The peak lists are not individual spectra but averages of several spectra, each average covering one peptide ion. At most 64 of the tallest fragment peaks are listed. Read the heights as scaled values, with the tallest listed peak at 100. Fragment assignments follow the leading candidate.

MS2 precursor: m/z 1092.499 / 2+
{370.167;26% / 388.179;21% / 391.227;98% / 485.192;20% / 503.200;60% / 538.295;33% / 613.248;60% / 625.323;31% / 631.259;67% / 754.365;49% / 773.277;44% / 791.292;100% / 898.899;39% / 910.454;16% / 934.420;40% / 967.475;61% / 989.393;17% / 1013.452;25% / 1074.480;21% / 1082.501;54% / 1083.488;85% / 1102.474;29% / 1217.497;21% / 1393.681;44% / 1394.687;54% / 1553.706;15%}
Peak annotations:
- 370.167: b5-H2O
- 388.179: b5
- 391.227: y3
- 485.192: b6-H2O
- 503.200: b6
- 538.295: y4
- 613.248: b7-H2O
- 625.323: y5
- 631.259: b7
- 754.365: y6
- 773.277: b8-H2O
- 791.292: b8
- 898.899: y16^2
- 910.454: y8
- 934.420: y17^2
- 967.475: y9
- 989.393: b10
- 1013.452: y19^2
- 1074.480: a11
- 1082.501: y10
- 1083.488: prec-H2O^2
- 1102.474: b11
- 1217.497: b12
- 1393.681: y13
- 1394.687: y13+i
- 1553.706: y14
Candidates: {"GTGTAN(deam)QC(cam)PTIDGGVESFPFK": 0.90, "GTGTANQ(deam)C(cam)PTIDGGVESFPFK": 0.10}
Localization is not certain.
Mods: deamidation on N6 and carbamidomethylation on C8 | Matched intensity: 100% | Order taken from the database: G1-T2, G3-T4, P9-T10, G14-V15, P19-K21

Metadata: The specimen is from Zea mays. Fragmentation | CID.